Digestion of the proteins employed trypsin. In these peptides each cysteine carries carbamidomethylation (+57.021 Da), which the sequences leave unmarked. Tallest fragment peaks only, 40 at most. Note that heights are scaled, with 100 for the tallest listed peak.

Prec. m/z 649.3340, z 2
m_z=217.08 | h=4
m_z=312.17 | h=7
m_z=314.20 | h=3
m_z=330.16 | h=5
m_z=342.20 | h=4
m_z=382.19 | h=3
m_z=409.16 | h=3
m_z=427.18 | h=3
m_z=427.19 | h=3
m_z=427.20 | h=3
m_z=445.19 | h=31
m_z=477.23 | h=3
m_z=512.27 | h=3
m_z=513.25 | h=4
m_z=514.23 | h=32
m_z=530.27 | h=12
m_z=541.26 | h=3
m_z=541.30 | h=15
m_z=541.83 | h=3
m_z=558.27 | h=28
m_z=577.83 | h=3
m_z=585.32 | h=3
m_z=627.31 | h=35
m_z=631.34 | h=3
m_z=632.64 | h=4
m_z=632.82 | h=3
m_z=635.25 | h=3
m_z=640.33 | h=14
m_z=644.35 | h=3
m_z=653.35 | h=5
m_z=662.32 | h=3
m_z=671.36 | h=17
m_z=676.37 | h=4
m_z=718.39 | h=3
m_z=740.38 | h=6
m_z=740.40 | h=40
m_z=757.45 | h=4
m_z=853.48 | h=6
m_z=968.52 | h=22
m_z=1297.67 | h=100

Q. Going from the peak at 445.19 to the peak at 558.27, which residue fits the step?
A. Peak-to-peak difference 113.08; matches leucine or isoleucine (L/I), residue mass 113.08.

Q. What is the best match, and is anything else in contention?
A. DTLDLLLSDHR
Probability correct: 0.99

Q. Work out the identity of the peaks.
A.
- 217.08: b2
- 312.17: y2
- 330.16: b3
- 342.20: internal-LDL
- 427.18: b4-H2O
- 427.20: y3
- 445.19: b4
- 514.23: y4
- 541.30: y9++
- 558.27: b5
- 627.31: y5
- 640.33: prec-H2O++
- 653.35: b6-H2O
- 671.36: b6
- 740.40: y6
- 853.48: y7
- 968.52: y8
- 1297.67: prec

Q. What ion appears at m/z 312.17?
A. m/z 312.17 is y2: the last 2 residues (HR), charge 1+.

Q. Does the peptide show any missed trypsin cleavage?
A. No, none.

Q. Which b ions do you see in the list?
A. b2, b3, b4, b5 and b6.

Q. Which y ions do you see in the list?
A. y2, y3, y4, y5, y6, y7, y8 and y9.